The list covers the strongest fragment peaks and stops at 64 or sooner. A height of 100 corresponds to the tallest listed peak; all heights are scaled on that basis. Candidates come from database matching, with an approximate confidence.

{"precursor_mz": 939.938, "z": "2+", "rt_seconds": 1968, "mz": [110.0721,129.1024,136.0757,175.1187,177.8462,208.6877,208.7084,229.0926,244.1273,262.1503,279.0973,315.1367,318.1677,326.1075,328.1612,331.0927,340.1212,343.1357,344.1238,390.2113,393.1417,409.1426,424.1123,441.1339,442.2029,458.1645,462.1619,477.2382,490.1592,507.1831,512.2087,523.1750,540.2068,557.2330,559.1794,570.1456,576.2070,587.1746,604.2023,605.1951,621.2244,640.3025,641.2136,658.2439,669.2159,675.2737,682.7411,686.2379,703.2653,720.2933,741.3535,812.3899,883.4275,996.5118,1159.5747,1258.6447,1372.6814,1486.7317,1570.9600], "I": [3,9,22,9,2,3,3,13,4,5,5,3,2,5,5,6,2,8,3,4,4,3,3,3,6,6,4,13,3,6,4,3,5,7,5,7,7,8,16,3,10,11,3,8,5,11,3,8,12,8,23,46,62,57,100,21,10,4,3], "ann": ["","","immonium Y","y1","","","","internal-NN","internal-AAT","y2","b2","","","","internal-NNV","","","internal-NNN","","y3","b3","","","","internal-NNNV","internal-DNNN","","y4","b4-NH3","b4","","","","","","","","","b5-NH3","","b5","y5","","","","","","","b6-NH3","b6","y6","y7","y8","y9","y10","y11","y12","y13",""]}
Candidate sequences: {"YDNNNVYLAATYSQSR": "99%"}
Cleavages seen: 14 of 15
Observed mass: 1877.861 Da
Stretches of unproven order: Y1-D2

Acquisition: Digestion was done with trypsin. How were the spectra acquired? On Q Exactive, using HCD.